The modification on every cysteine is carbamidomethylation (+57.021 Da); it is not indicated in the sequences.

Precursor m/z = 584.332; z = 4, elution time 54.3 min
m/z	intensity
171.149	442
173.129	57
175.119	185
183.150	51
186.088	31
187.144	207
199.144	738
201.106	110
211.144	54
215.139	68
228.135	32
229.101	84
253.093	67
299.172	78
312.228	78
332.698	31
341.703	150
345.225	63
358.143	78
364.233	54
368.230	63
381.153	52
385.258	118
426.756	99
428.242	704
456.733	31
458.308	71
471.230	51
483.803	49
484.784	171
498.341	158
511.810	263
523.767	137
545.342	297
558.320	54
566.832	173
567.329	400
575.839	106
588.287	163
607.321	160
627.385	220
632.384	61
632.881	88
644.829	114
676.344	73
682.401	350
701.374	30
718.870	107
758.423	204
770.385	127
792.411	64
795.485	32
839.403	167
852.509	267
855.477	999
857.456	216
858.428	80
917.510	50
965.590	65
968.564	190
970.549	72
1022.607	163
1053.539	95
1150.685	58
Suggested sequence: ILHDGAYSLTLQGLGIHSLGLR
Estimated probability: 0.99
Modifications: none
Molecular formula: C105H172N30O30
Calculated mass: 2333.2856 Da
Explained intensity: 41%
Bonds covered: 14 of 21
Measured neutral mass: 2333.299 Da
Order not shown by the fragments: I1-H3, D4-A6, S8-T10, G20-L21
What each peak is: {"567.329": "y11-NH3++", "682.401": "y6", "545.342": "y5", "852.509": "y8", "511.810": "y10++", "187.144": "int(LT-CO)", "175.119": "y1", "566.832": "y11-H2O++", "839.403": "b8-H2O", "1022.607": "y10", "607.321": "b6", "341.703": "y6++", "770.385": "b7", "575.839": "y11++", "426.756": "y8++", "1053.539": "b10-H2O", "632.881": "y12++ isotope", "299.172": "int(LQG)", "458.308": "y4", "215.139": "int(LT)", "253.093": "int(HD)", "965.590": "y9", "345.225": "y3", "632.384": "y12++", "364.233": "b3", "381.153": "int(HDGA)", "795.485": "y7", "228.135": "int(GLG)", "186.088": "int(QG)", "332.698": "y6-H2O++"}

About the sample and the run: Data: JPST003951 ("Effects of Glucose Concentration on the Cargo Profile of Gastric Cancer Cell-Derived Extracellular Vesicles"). The sample derives from Mus musculus. The sample: strain: GAN-KP gastric cancer cells; material: extracellular vesicles from conditioned medium. Proteolysis was carried out with trypsin. Data acquired on Q Exactive.